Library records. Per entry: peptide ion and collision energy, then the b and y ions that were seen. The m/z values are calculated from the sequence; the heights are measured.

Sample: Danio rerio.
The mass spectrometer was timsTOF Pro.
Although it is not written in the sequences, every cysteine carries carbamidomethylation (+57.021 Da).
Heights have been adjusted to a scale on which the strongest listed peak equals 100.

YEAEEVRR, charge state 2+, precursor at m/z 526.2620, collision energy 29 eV
293.113 22 b2+
331.220 37 y2+
364.150 11 b3+
430.288 25 y3+
493.193 9 b4+
559.331 100 y4+
622.235 9 b5+
688.374 47 y5+
759.411 79 y6+
877.405 48 b7+
888.453 19 y7+

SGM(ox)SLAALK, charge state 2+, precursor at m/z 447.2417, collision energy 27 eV
260.197 44 y2+
292.096 23 b3+
331.234 20 y3+
379.128 6 b4+
402.271 62 y4+
492.212 12 b5+
515.355 15 y5+
602.387 100 y6+
634.286 6 b7+
749.423 5 y7+
806.444 29 y8+

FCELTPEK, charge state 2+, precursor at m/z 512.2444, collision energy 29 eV
276.155 43 y2+
308.106 21 b2+
373.208 100 y3+
437.149 19 b3+
474.256 31 y4+
550.233 20 b4+
587.340 4 y5+
651.281 9 b5+
716.383 34 y6+
748.333 5 b6+
876.413 4 y7+
877.376 14 b7+

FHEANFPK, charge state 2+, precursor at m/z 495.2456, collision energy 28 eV
244.166 74 y2+
285.135 100 b2+
391.234 18 y3+
414.177 95 b3+
485.214 26 b4+
505.277 25 y4+
576.314 55 y5+
599.257 86 b5+
705.357 97 y6+
746.326 32 b6+
842.416 24 y7+
843.378 8 b7+

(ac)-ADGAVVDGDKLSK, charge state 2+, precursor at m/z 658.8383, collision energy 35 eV
229.082 47 b2+
234.145 5 y2+
286.103 85 b3+
347.229 11 y3+
357.140 100 b4+
456.209 31 b5+
475.324 10 y4+
555.277 4 b6+
590.351 12 y5+
647.372 17 y6+
727.326 4 b8+
762.399 41 y7+
861.468 24 y8+
960.536 8 y9+
1031.573 4 y10+
1083.532 2 b11+
1088.595 2 y11+
1170.564 4 b12+

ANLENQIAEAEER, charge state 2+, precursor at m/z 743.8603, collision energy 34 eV
299.171 30 b3+
304.162 48 y2+
428.214 71 b4+
433.204 24 y3+
504.241 72 y4+
542.257 33 b5+
633.284 57 y5+
670.315 61 b6+
704.321 100 y6+
783.400 75 b7+
817.405 75 y7+
854.437 39 b8+
945.464 37 y8+
983.479 7 b9+
1059.506 17 y9+
1188.549 30 y10+